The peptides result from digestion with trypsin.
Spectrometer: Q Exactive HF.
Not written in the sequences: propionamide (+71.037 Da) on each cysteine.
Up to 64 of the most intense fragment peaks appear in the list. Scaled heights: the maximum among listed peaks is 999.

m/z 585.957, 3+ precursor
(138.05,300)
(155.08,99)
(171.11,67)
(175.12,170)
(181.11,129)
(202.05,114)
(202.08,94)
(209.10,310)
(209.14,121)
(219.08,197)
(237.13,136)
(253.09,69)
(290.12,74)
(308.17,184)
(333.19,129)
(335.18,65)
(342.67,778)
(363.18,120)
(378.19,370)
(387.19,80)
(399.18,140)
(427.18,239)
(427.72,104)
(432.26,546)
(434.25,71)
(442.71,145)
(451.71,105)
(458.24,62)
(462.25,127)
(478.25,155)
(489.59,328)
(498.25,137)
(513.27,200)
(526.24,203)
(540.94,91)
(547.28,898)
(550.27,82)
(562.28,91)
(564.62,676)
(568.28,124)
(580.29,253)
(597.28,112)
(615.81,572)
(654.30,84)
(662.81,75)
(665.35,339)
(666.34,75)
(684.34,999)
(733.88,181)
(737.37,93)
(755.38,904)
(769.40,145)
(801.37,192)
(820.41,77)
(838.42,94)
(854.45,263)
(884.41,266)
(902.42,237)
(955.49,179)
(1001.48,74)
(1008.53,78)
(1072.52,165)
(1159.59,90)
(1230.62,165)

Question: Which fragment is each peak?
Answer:
- y6, 684.34
- y7, 755.38
- y5, 547.28
- y6++, 342.67
- prec-CH4SO+++, 564.62
- y12++, 615.81
- y4, 432.26
- y7++, 378.19
- y13++, 665.35
- y14+++, 489.59
- int(AH), 209.10
- b9-H2O, 884.41
- y8, 854.45
- y11++, 580.29
- b4, 427.18
- b9, 902.42
- b5, 526.24
- y15+++, 513.27
- b2, 219.08
- b8, 801.37
- int(AHV), 308.17
- y14++, 733.88
- y9, 955.49
- y1, 175.12
- y12, 1230.62
- b11, 1072.52
- y9++, 478.25
- b9-H2O++, 442.71
- y15++, 769.40
- a4, 399.18
- a5, 498.25
- int(HV), 237.13
- int(AH-CO), 181.11
- y3, 333.19
- b5-CH4SO, 462.25
- int(HV-CO), 209.14
- b4-CH4SO, 363.18
- b6, 597.28
- b9++, 451.71
- y8++, 427.72
- b2-CH4SO, 155.08
- b9-CH4SO, 838.42
- y7-H2O, 737.37
- y16+++, 562.28
- y11, 1159.59
- b7, 654.30
- b11-CH4SO, 1008.53
- b13++, 662.81
- b10, 1001.48
- b3, 290.12
- int(HD), 253.09
- int(VA), 171.11

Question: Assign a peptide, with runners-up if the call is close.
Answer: {"AM[Oxidation]AHVAGFTVAHDVSAR": "99%"}